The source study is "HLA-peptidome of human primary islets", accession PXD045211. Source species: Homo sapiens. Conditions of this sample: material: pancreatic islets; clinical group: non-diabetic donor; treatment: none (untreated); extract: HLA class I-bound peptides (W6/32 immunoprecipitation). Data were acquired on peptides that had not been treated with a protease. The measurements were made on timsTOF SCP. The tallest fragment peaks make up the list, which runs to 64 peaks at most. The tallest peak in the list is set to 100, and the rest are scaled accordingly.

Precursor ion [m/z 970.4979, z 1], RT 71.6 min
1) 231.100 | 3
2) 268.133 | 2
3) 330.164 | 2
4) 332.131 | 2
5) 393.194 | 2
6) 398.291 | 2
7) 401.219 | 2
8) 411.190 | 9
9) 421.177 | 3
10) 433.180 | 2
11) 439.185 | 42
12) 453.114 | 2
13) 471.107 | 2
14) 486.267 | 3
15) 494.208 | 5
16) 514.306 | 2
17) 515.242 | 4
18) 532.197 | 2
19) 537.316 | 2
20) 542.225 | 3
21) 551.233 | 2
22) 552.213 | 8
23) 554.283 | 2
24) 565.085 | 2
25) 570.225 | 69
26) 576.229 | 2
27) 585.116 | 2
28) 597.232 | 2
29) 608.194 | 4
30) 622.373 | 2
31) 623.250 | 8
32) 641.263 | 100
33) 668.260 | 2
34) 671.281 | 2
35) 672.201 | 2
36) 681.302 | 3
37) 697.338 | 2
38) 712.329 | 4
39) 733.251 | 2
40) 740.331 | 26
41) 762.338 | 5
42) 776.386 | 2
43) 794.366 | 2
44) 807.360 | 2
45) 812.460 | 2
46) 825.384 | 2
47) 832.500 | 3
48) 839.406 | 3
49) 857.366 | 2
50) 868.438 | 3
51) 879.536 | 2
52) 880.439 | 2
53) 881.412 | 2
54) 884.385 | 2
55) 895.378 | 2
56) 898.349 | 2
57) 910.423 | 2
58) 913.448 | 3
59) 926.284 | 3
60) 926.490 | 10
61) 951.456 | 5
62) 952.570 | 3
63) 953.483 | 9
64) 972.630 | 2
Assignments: TE internal = 231.100 | EMA internal = 332.131 | MAVV internal = 401.219 | a4 = 411.190 | b4-18 = 421.177 | TEMA internal = 433.180 | b4 = 439.185 | a5 = 542.225 | b5-18 = 552.213 | b5 = 570.225 | b6-18 = 623.250 | b6 = 641.263 | a7 = 712.329 | b7 = 740.331 | b8 = 839.406
Shortlist: {"[-17.0265]-QPTEMAVVL": 0.98}
PTMs: cyclisation to pyroglutamate on the N-terminus
Chemical formula: C43H71N9O14S
Theoretical neutral mass: 969.4841 Da
Precursor error: +6.7 ppm
Share of listed intensity explained: 69%
Protein: G-protein coupled receptor family C group 5 member B (GPRC5B, Q9NZH0)
Protein's organism: Homo sapiens
Precursor neutral mass: 969.491 Da
Residues whose order the peaks leave open: Q1-E4